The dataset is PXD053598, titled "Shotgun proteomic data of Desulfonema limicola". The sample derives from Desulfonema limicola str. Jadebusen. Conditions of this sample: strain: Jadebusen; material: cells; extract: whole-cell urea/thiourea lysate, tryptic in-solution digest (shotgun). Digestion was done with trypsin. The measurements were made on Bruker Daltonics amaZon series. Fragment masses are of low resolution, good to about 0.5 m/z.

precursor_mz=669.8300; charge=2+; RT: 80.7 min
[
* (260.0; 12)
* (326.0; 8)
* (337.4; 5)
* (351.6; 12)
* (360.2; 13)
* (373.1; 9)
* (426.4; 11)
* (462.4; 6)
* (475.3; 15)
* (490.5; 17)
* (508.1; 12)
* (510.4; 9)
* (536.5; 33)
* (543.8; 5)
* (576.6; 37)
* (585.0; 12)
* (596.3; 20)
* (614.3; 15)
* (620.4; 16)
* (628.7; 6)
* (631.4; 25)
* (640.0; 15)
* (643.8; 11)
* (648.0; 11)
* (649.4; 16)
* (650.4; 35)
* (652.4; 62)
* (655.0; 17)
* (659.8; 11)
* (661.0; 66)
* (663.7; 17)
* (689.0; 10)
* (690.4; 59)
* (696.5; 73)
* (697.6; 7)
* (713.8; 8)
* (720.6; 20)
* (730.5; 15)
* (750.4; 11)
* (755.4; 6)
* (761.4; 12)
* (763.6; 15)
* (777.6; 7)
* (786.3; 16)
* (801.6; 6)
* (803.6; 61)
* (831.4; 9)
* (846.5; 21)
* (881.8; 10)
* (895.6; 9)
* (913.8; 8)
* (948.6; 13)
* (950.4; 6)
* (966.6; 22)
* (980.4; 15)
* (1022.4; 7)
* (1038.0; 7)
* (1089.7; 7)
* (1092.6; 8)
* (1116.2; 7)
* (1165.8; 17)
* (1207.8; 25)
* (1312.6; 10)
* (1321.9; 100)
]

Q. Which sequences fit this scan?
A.
- LGMAYLNTDQGR - near certain, 99%

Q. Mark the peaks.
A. 360.2: y3; 475.3: y4; 576.6: y5; 690.4: y6; 803.6: y7; 966.6: y8; 585.0: y10^2; 373.1: b4; 536.5: b5; 649.4: b6; 763.6: b7; 948.6: y8-H2O; 1207.8: y11-H2O; 631.4: b6-H2O; 846.5: b8-H2O; 1089.7: b10-H2O; 661.0: precursor-H2O^2

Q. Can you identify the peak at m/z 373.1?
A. The peak at m/z 373.1 is the ion b4, which here means the first 4 residues (LGMA), charge 1+.

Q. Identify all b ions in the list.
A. b4, b5, b6 and b7.

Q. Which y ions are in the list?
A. y3, y4, y5, y6, y7, y8 and y10.

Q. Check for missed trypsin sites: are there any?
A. No site was missed.